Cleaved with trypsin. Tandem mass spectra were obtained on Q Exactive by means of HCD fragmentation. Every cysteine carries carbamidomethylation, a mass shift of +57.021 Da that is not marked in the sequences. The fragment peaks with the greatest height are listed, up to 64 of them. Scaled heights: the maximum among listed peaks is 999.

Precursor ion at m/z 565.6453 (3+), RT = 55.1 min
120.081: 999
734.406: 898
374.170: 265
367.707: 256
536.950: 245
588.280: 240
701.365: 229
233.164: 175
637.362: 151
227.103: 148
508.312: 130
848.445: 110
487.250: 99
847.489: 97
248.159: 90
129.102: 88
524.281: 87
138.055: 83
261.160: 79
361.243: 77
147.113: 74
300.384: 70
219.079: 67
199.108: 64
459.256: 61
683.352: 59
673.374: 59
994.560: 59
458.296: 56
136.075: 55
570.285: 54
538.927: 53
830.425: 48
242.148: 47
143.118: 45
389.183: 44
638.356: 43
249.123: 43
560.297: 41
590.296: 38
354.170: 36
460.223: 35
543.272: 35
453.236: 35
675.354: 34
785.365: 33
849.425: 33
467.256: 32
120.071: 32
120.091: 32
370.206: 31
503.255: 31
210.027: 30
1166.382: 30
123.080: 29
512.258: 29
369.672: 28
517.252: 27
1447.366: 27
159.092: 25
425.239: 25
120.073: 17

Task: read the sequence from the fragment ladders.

A precursor at m/z 565.6453 with charge 3+ means a neutral mass of 1693.914 Da.

y series, reading in from the C-terminus, initial value water plus a proton (19.018):
y1 147.113: +128.095 = K
y2 248.159: +101.046 = T
y3 361.243: +113.084 = L/I
y4 508.312: +147.069 = F
y5 637.362: +129.050 = E
y6 734.406: +97.044 = P
y7 847.489: +113.083 = L/I
y8 994.560: +147.071 = F
Delta (MH+ - last y): 700.36 = a gap, left open

b series, N-terminal end first, starting from the mass of a proton (1.007):
b2 219.079: +218.072 = a gap (could be A + M(+15.99), or M + S, in either order)
b4 389.183: +170.104 = a gap (could be A + V, or G + L/I, in either order)
b5 460.223: +71.040 = A
b(n) 588.280: +128.057 = a gap (could be Q, or A + G, in either order)
b(n) 701.365: +113.085 = L/I

Combined: [gap 218.072][gap 170.104]A[gap 128.057]LFLPEFLTK. These steps give only the mass of each gap. Read L as L or I.

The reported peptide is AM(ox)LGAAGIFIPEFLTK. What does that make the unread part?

- AM(ox): calculated 218.073, observed 218.072
- LG: calculated 170.106, observed 170.104
- AG: calculated 128.059, observed 128.057
Peptide mass: 1693.911 Da (calculated).

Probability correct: 99%
Interpreted peaks:
| m/z | ion |
|---|---|
| 120.081 | imm. F |
| 129.102 | y1-H2O |
| 147.113 | y1 |
| 199.108 | int. PE-CO |
| 219.079 | b2 |
| 227.103 | int. PE |
| 233.164 | int. IF-CO |
| 242.148 | int. LGA |
| 248.159 | y2 |
| 261.160 | int. IF |
| 361.243 | y3 |
| 367.707 | y6^2 |
| 374.170 | int. PEF |
| 389.183 | b4 |
| 460.223 | b5 |
| 508.312 | y4 |
| 524.281 | b7-CH4SO |
| 588.280 | b7 |
| 637.362 | y5 |
| 673.374 | y13-H2O^2 |
| 683.352 | b8-H2O |
| 701.365 | b8 |
| 734.406 | y6 |
| 830.425 | b9-H2O |
| 847.489 | y7 |
| 994.560 | y8 |